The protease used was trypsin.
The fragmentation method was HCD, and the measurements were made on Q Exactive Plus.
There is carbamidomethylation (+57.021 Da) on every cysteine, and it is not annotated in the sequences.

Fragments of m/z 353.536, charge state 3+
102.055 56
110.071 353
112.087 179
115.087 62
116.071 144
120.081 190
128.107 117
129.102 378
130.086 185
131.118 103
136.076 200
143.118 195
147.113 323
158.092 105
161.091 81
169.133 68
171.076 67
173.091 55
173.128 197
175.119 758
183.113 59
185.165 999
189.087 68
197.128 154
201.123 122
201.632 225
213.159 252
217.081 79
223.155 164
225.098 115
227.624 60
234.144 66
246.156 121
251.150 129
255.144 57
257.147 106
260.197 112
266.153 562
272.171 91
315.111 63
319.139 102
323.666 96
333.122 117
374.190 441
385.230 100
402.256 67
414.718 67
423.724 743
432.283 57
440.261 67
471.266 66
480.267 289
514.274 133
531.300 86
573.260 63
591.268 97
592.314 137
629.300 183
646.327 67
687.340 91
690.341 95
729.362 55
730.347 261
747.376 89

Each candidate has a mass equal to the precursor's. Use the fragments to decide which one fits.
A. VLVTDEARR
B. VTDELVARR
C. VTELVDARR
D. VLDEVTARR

A. Matching the b and y ions to the spectrum gives 12 for A, 5 for B, 5 for C and 6 for D.

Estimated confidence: 0.99
Labelled peaks: 175.119 y1, 402.256 y3, 201.632 y3++, 531.300 y4, 266.153 y4++, 646.327 y5, 323.666 y5++, 747.376 y6, 374.190 y6++, 423.724 y7++, 480.267 y8++, 213.159 b2, 158.092 y1-NH3, 385.230 y3-NH3, 514.274 y4-NH3, 257.147 y4-H2O++, 629.300 y5-NH3, 729.362 y6-H2O, 730.347 y6-NH3, 414.718 y7-H2O++, 471.266 y8-H2O++, 185.165 a2, 173.128 internal-VT-CO, 183.113 internal-VT-H2O, 189.087 internal-TD-CO, 201.123 internal-VT, 217.081 internal-TD, 102.055 Imm-E, 112.087 Imm-R-NH3